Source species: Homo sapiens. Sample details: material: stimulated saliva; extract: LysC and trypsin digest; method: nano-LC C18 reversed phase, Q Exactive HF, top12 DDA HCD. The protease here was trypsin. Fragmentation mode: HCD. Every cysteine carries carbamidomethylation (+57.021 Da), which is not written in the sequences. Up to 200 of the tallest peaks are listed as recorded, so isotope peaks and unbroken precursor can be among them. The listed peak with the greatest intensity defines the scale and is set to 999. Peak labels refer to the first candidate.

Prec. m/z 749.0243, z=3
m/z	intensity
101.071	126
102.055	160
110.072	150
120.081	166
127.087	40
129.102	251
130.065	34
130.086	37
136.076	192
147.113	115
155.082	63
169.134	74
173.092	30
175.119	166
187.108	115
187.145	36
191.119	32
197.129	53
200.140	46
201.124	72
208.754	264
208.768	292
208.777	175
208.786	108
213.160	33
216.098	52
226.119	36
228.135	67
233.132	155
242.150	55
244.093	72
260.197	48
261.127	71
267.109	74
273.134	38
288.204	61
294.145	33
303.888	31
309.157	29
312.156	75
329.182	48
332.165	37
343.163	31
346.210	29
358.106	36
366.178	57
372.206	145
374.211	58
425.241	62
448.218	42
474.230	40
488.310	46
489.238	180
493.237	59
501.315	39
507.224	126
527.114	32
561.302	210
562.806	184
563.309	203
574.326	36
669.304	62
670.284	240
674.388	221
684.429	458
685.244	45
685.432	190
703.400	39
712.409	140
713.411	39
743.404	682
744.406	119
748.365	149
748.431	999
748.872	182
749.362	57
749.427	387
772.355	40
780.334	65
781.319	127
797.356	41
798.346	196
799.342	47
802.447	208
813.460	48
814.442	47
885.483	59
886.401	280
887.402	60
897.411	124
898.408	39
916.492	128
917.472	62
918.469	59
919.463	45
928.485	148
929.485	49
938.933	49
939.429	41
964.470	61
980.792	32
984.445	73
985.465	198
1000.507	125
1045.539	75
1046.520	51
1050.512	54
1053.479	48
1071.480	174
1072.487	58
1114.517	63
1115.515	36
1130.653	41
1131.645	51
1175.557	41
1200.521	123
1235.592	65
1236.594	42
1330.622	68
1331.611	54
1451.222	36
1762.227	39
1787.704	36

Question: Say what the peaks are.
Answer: imm. Q (101.07), imm. E (102.06), imm. F (120.08), y1-H2O (129.10), y1-NH3 (130.09), imm. Y (136.08), y1 (147.11), y2-H2O (200.14), y2-NH3 (201.12), b4-NH3²⁺ (216.10), b6-NH3²⁺ (329.18), b4 (448.22), y4 (507.22), b5 (561.30), y5 (670.28), b6 (674.39), y6-NH3 (781.32), y6 (798.35), y6 13C (799.34), b7 (802.45), y7 (897.41), y7 13C (898.41), b8 (916.49), y8 (984.45), b9 (1045.54), y9-H2O (1053.48), y9 (1071.48), y9 13C (1072.49), y10 (1200.52), b12-H2O (1330.62)

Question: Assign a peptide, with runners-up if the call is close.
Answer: KGDFLLQNEESSVQYCQ[Deamidated]AK, probability 0.99

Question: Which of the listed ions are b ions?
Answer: b4, b5, b6, b7, b8 and b9.